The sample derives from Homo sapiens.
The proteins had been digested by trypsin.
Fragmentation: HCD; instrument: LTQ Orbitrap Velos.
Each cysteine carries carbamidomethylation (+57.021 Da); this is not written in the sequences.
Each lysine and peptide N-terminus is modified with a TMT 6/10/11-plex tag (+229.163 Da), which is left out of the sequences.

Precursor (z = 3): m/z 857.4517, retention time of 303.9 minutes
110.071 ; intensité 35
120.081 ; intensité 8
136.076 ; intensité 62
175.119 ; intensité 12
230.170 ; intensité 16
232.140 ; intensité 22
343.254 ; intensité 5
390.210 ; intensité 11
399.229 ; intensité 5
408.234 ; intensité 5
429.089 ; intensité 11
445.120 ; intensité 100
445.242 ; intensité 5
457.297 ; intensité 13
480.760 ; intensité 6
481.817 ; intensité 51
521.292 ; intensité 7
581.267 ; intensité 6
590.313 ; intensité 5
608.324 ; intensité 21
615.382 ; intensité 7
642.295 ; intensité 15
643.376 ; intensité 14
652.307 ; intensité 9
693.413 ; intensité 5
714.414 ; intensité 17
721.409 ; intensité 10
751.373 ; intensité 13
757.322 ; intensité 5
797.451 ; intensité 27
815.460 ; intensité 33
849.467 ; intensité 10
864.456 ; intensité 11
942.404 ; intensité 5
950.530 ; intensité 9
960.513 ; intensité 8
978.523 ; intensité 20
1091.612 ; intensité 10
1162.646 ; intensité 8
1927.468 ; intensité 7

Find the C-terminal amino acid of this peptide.
Arginine, written R.

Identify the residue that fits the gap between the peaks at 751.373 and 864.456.
A difference of 113.083 is observed; it matches leucine or isoleucine (L/I), residue mass 113.084.

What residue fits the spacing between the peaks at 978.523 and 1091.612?
Gap: 113.089 | Match: leucine or isoleucine (L/I) | Residue mass: 113.084

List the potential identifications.
LNWATYLASTENIIVASFDGR (prob. 99%)

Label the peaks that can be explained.
imm. F 120.08 | imm. Y 136.08 | y(1) 175.12 | intact tag 230.17 | y(2) 232.14 | b(1) 343.25 | b(2) 457.30 | y(9)-NH3++ 480.76 | y(5) 581.27 | a(3) 615.38 | b(3) 643.38 | y(6) 652.31 | b(4) 714.41 | y(7) 751.37 | b(5)-H2O 797.45 | b(5) 815.46 | y(8) 864.46 | a(6) 950.53 | b(6)-H2O 960.51 | b(6) 978.52 | b(7) 1091.61 | b(8) 1162.65